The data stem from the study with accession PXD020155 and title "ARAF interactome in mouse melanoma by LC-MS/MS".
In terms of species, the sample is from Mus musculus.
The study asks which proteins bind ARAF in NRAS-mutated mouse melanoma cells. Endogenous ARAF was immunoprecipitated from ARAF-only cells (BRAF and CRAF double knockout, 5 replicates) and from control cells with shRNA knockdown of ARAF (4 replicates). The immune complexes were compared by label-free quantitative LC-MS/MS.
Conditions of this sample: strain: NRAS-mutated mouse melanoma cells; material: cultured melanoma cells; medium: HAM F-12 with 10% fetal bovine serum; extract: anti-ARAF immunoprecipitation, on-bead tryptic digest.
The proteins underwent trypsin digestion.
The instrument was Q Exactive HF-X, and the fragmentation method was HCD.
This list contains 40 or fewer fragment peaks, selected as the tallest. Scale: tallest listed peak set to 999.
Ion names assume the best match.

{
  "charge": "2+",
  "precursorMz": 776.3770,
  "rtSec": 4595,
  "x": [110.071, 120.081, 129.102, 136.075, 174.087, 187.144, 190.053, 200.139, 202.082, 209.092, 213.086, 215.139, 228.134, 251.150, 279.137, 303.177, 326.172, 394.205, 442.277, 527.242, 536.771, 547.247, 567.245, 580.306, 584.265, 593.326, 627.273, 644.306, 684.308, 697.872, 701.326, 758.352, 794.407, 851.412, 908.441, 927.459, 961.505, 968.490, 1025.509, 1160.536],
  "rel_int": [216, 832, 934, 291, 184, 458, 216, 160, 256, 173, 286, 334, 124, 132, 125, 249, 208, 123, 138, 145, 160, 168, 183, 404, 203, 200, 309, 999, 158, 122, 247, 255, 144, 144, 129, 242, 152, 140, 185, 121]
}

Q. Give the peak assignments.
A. a2 = 174.087; b2 = 202.082; y2-CH4SO = 215.139; internal IGG = 228.134; y2 = 279.137; internal PDL = 326.172; b5 = 527.242; y5 = 547.247; b6-NH3 = 567.245; y6-CH4SO = 580.306; b6 = 584.265; internal PDLGPI = 593.326; y6-NH3 = 627.273; y6 = 644.306; y7-NH3 = 684.308; y7 = 701.326; y8 = 758.352; b8 = 794.407; b9 = 851.412; b10 = 908.441; y11-CH4SO = 961.505; y10 = 968.490; y11 = 1025.509

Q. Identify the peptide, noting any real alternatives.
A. NSPDLGPIGGPPNGM[Oxidation]L
Chance of being right: 0.99